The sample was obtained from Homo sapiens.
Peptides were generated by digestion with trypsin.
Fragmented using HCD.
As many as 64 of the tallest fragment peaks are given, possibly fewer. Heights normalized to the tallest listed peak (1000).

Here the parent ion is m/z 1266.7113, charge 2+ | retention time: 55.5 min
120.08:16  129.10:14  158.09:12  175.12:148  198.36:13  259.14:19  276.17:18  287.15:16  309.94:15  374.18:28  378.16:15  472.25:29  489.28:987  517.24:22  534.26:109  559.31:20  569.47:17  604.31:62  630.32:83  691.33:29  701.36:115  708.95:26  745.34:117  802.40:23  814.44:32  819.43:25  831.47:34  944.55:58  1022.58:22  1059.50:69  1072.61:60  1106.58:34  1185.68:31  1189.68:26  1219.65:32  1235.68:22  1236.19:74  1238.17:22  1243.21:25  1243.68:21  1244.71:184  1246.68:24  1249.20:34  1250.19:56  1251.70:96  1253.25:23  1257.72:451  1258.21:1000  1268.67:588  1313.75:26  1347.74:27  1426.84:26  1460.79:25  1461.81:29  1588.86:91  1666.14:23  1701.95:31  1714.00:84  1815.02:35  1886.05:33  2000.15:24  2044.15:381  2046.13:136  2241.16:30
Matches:
- (ac)-TSFRLALIQLQISSIKSDNVTR (prob. 99%)
Explained intensity: 71%; Bond coverage: 16 of 21; Protein: Omega-amidase NIT2 (NIT2, Q9NQR4); Residues: 2-23; Organism: Homo sapiens
Labelled peaks:
120.08:16(imm(F))  129.10:14(n/a)  158.09:12(y1-NH3)  175.12:148(y1)  198.36:13(n/a)  259.14:19(y2-NH3)  276.17:18(y2)  287.15:16(n/a)  309.94:15(n/a)  374.18:28(n/a)  378.16:15(b3)  472.25:29(y4-NH3)  489.28:987(y4)  517.24:22(b4-NH3)  534.26:109(b4)  559.31:20(n/a)  569.47:17(n/a)  604.31:62(y5)  630.32:83(b5-NH3)  691.33:29(y6)  701.36:115(b6-NH3)  708.95:26(n/a)  745.34:117(n/a)  802.40:23(y7-NH3)  814.44:32(b7-NH3)  819.43:25(y7)  831.47:34(b7)  944.55:58(b8)  1022.58:22(b18^2)  1059.50:69(n/a)  1072.61:60(b9)  1106.58:34(y10)  1185.68:31(b10)  1189.68:26(n/a)  1219.65:32(y11)  1235.68:22(n/a)  1236.19:74(n/a)  1238.17:22(n/a)  1243.21:25(n/a)  1243.68:21(n/a)  1244.71:184(n/a)  1246.68:24(n/a)  1249.20:34(n/a)  1250.19:56(n/a)  1251.70:96(n/a)  1253.25:23(n/a)  1257.72:451(precursor-H2O^2)  1258.21:1000(precursor-NH3^2)  1268.67:588(n/a)  1313.75:26(b11)  1347.74:27(y12)  1426.84:26(b12)  1460.79:25(y13)  1461.81:29(y13+i)  1588.86:91(y14)  1666.14:23(n/a)  1701.95:31(y15)  1714.00:84(b15)  1815.02:35(y16)  1886.05:33(y17)  2000.15:24(n/a)  2044.15:381(b18)  2046.13:136(n/a)  2241.16:30(n/a)